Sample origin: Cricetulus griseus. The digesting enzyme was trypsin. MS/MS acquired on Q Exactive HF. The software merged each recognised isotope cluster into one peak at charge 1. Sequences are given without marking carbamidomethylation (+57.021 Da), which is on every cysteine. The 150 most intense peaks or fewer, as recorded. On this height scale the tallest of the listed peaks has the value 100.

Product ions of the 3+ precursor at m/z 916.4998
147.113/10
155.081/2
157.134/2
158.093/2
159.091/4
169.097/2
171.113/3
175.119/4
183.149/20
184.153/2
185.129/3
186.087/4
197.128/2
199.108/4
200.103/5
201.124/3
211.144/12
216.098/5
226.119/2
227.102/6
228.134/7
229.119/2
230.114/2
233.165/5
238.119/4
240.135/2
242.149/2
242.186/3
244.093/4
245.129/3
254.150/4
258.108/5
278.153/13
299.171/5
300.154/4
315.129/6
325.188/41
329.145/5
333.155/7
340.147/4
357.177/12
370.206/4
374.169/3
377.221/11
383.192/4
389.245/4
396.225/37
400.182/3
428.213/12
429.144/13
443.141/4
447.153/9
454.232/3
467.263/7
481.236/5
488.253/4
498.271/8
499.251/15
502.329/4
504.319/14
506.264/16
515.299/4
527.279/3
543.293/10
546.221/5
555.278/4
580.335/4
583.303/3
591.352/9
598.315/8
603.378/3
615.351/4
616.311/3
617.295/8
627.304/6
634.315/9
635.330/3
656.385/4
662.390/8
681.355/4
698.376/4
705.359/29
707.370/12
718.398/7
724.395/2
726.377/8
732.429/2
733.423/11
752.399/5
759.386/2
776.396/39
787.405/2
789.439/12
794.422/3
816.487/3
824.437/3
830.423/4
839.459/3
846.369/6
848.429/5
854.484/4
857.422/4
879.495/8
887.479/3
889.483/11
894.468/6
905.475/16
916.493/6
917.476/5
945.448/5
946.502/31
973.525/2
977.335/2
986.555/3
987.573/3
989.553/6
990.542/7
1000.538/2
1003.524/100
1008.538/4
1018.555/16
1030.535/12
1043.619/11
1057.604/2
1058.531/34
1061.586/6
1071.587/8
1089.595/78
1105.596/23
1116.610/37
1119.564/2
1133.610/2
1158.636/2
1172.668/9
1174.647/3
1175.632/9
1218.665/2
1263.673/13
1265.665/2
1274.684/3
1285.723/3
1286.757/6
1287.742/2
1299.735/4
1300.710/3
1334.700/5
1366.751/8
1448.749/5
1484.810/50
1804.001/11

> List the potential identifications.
{"KLSYVAAGDLAPINAFIGGLAAQEVMK": 0.99}

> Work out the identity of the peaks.
147.113 y1+, 278.153 y2+, 377.221 y3+, 506.264 y4+, 634.315 y5+, 705.359 y6+, 776.396 y7+, 889.483 y8+, 946.502 y9+, 1003.524 y10+, 1116.610 y11+, 1263.673 y12+, 1334.700 y13+, 1448.749 y14+, 242.186 b2+, 591.352 b5+, 662.390 b6+, 733.423 b7+, 905.475 b9+, 1018.555 b10+, 1089.595 b11+, 1299.735 b13+, 1484.810 b15+, 986.555 b20++, 488.253 y4-H2O+, 616.311 y5-H2O+, 617.295 y5-NH3+, 1000.538 b10-H2O+, 1071.587 b11-H2O+, 916.493 parent+++, 157.134 LA-CO internal, 158.093 NA-CO internal, 169.097 AP internal, 171.113 VA internal, 183.149 PI-CO internal, 185.129 LA internal, 186.087 NA internal, 200.103 AQ internal, 201.124 LS internal, 211.144 PI internal, 228.134 IN internal, 229.119 DL internal, 230.114 QE-CO internal, 242.149 VAA internal, 244.093 AGD internal, 258.108 QE internal, 299.171 INA internal, 300.154 DLA internal, 315.129 AAGD internal, 325.188 PIN internal, 329.145 AQE internal, 333.155 NAF internal, 357.177 QEV internal, 396.225 APIN internal, 400.182 AAQE internal, 428.213 AQEV internal, 543.293 PINAF internal, 184.153 PI-CO internal isotope

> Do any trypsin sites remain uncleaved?
It contains 1, located after K1.